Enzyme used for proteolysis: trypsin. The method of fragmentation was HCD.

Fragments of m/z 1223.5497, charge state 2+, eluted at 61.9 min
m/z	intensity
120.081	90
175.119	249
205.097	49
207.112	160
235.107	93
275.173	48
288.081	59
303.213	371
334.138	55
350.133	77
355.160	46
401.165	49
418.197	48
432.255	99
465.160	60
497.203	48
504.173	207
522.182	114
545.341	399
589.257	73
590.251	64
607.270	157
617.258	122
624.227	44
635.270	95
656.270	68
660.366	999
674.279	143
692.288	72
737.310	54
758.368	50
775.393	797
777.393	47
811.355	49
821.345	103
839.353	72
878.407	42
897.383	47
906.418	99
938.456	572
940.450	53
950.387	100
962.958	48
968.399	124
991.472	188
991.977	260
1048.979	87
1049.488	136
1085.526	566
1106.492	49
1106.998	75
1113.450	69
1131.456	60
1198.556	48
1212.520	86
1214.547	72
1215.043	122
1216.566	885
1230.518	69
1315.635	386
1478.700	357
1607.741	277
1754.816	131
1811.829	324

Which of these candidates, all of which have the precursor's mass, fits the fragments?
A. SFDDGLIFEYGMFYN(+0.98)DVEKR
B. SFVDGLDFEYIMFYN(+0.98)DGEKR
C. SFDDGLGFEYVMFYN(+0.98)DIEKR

Answer: C
b and y ions matched to peaks: 14 for A, 5 for B and 29 for C.

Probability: 99%
Peak assignments: 175.119 (y1), 303.213 (y2), 432.255 (y3), 545.341 (y4), 660.366 (y5), 775.393 (y6), 938.456 (y7), 1085.526 (y8), 1216.566 (y9), 1315.635 (y10), 1478.700 (y11), 1607.741 (y12), 1754.816 (y13), 1811.829 (y14), 906.418 (y14(2+)), 962.958 (y15(2+)), 991.472 (y16(2+)), 1048.979 (y17(2+)), 1106.492 (y18(2+)), 235.107 (b2), 350.133 (b3), 465.160 (b4), 522.182 (b5), 635.270 (b6), 692.288 (b7), 839.353 (b8), 968.399 (b9), 1131.456 (b10), 1230.518 (b11), 758.368 (y6-NH3), 1198.556 (y9-H2O), 504.173 (b5-H2O), 617.258 (b6-H2O), 674.279 (b7-H2O), 821.345 (b8-H2O), 950.387 (b9-H2O), 1113.450 (b10-H2O), 1212.520 (b11-H2O), 207.112 (a2), 607.270 (a6), 811.355 (a8), 1214.547 (p-H2O(2+)), 1215.043 (p-NH3(2+)), 205.097 (int(GF)), 288.081 (int(DDG)), 334.138 (int(GFE)), 401.165 (int(DDGL)), 497.203 (int(GFEY)), 120.081 (immonium F), 991.977 (y16(2+) isotope), 1049.488 (y17(2+) isotope), 1106.998 (y18(2+) isotope)